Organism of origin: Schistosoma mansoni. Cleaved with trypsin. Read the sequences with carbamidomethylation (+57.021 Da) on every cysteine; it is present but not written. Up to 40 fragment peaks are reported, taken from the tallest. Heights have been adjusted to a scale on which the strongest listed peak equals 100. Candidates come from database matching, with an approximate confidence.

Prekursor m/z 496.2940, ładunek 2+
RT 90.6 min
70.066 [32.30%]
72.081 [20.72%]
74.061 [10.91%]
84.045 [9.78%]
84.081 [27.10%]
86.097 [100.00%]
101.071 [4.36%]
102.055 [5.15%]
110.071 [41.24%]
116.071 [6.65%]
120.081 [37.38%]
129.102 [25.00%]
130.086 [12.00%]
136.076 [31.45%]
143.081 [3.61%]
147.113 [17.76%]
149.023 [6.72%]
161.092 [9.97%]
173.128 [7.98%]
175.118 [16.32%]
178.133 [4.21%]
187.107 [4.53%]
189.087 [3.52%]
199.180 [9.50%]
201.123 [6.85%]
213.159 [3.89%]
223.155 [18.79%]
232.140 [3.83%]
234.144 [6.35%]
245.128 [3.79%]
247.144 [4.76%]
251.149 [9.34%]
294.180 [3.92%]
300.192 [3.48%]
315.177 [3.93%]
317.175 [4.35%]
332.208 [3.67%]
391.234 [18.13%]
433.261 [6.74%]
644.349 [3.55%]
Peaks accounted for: 147.11 (y1 +K), 294.18 (y2 +F), 391.23 (y3 +P), 189.09 (b2 +TS), 129.10 (y1-H2O), 130.09 (y1-NH3), 74.06 (a1), 161.09 (a2), 187.11 (int SV), 213.16 (int VL), 245.13 (int PF), 300.19 (int SVL), 70.07 (immonium P), 72.08 (immonium V), 84.08 (immonium K-NH3), 86.10 (immonium L/I), 120.08 (immonium F)
Hits:
1. TSSVLLPFK, probability 0.70
2. HIVFFLSK as its M+1 isotope, probability 0.05
More than one peptide fits the precursor and some of the fragments.
Neutral mass: 990.573 Da